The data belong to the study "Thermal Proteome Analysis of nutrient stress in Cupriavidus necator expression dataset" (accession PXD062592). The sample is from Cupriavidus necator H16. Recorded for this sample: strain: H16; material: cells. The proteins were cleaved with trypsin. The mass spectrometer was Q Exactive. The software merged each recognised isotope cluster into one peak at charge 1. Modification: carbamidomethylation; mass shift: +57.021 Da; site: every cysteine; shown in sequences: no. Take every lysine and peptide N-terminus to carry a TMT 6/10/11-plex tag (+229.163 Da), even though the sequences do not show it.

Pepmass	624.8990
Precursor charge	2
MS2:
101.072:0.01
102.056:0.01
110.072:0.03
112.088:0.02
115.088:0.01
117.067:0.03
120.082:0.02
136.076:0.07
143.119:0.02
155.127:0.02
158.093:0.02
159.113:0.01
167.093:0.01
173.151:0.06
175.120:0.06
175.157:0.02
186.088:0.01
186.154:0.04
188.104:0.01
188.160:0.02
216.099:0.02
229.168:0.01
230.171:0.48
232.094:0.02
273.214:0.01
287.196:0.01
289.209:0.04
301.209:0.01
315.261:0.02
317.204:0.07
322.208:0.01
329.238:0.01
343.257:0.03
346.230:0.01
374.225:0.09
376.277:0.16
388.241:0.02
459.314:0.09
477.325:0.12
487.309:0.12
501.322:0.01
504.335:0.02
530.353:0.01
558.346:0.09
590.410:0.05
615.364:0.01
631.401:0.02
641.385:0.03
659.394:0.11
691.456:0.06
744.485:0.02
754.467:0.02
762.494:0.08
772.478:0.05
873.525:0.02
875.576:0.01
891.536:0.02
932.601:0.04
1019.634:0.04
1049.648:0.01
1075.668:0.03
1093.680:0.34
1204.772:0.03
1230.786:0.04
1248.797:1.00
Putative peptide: SGIATITK
Probability correct: 0.99
Calculated mass: 1247.7855 Da; Source protein: 3-oxoacyl-[acyl-carrier-protein] synthase 2 (fabF, Q0K8M3); Location: 33-40; Organism: Cupriavidus necator; Precursor neutral mass: 1247.783 Da; Order not shown by the fragments: none
Peak annotations:
376.277: y1
477.325: y2
590.410: y3
691.456: y4
346.230: y4^2
762.494: y5
875.576: y6
932.601: y7
317.204: b1
374.225: b2
487.309: b3
558.346: b4
659.394: b5
772.478: b6
873.525: b7
744.485: y5-18
641.385: b5-18
754.467: b6-18
289.209: a1
459.314: a3
530.353: a4
631.401: a5
1248.797: prec
230.171: intact tag